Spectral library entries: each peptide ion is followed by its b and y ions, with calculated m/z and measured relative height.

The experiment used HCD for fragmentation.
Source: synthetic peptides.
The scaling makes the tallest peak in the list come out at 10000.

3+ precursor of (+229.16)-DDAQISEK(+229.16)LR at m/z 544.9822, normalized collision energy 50
175.119 : 5400 y1
288.203 : 600 y2
323.234 : 300 y3++
345.197 : 2200 b1
431.271 : 100 y5++
460.224 : 10000 b2
531.261 : 3899 b3
587.361 : 100 y8++
659.320 : 3799 b4
772.404 : 600 b5
859.436 : 300 b6
861.536 : 600 y5
974.620 : 300 y6
988.478 : 300 b7

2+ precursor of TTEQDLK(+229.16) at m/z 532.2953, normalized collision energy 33
203.103 : 2800 b2
332.145 : 500 b3
366.726 : 600 y4++
376.276 : 10000 y1
460.204 : 400 b4
489.360 : 6299 y2
575.231 : 600 b5
604.387 : 8198 y3
732.445 : 4700 y4
861.488 : 2500 y5

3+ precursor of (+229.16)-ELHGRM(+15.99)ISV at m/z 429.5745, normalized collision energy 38
118.086 : 2400 y1
205.118 : 1801 y2
305.182 : 1500 b3++
333.692 : 600 b4++
359.213 : 10000 b1
411.743 : 6401 b5++
472.297 : 7798 b2
485.261 : 2000 b6++
541.803 : 400 b7++
585.319 : 200 b8++
609.356 : 500 b3
666.377 : 400 b4
678.360 : 500 y6

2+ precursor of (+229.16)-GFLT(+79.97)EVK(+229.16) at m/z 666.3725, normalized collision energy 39
287.192 : 5000 b1
376.276 : 10000 y1
434.260 : 7700 b2
475.344 : 5298 y2
547.344 : 3799 b3
604.387 : 5400 y3
956.469 : 200 b6

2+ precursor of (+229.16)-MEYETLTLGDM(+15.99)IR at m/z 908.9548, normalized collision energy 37
175.119 : 10000 y1
288.203 : 3494 y2
361.211 : 5664 b1
435.238 : 2651 y3
490.253 : 8071 b2
653.317 : 2651 b3
782.359 : 6748 b4
883.407 : 4819 b5
996.491 : 3855 b6
1097.539 : 3735 b7
1267.644 : 1085 b9
1382.671 : 1445 b10

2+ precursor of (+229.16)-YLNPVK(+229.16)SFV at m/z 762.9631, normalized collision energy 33
393.234 : 8799 b1
453.287 : 500 y6++
506.318 : 6299 b2
587.373 : 8398 b6++
620.361 : 10000 b3
630.889 : 6201 b7++
704.424 : 8198 b8++
709.445 : 3201 y4
717.413 : 700 b4
808.513 : 600 y5
816.482 : 1899 b5
905.566 : 9199 y6
1019.609 : 4500 y7
1132.693 : 3601 y8

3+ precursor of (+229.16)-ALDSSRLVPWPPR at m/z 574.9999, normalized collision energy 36
175.119 : 4800 y1
272.172 : 800 y2
301.207 : 900 b1
326.682 : 800 y5++
369.224 : 2300 y3
414.291 : 800 b2
430.245 : 2200 b6++
486.787 : 900 b7++
529.318 : 6499 b3
536.322 : 3401 b8++
554.325 : 800 y9++
555.304 : 600 y4
584.848 : 1200 b9++
597.841 : 10000 y10++
616.350 : 1000 b4
652.357 : 6099 y5
655.354 : 300 y11++
677.888 : 5400 b10++
703.382 : 500 b5
711.896 : 900 y12++
726.414 : 700 b11++
751.425 : 1500 y6
864.509 : 1801 y7

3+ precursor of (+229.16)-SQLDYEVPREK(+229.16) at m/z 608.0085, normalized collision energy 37
317.202 : 1200 b1
331.213 : 100 y3++
376.276 : 1200 y1
379.740 : 1899 y4++
429.274 : 6699 y5++
445.261 : 1600 b2
493.795 : 300 y6++
505.318 : 1500 y2
558.345 : 1000 b3
575.327 : 10000 y7++
632.840 : 500 y8++
659.354 : 300 b9++
673.372 : 9502 b4
689.382 : 600 y9++
723.875 : 200 b10++
753.412 : 800 y10++
758.472 : 900 y4
836.435 : 2100 b5
857.541 : 400 y5
965.478 : 5200 b6
986.583 : 200 y6
1064.546 : 1100 b7
1149.646 : 400 y7
1264.673 : 500 y8
1377.758 : 200 y9

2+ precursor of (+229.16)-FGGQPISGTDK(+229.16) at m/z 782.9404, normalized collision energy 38
376.276 : 10000 y1
377.239 : 3101 b1
434.260 : 1600 b2
473.774 : 100 y7++
491.282 : 4299 b3
592.350 : 2100 y3
619.340 : 9702 b4
649.372 : 2400 y4
716.393 : 800 b5
736.404 : 3999 y5
829.477 : 1899 b6
849.488 : 700 y6
916.509 : 800 b7
946.541 : 5601 y7
973.530 : 200 b8
1074.578 : 300 b9
1131.621 : 400 y9
1188.642 : 1000 y10
1189.605 : 1600 b10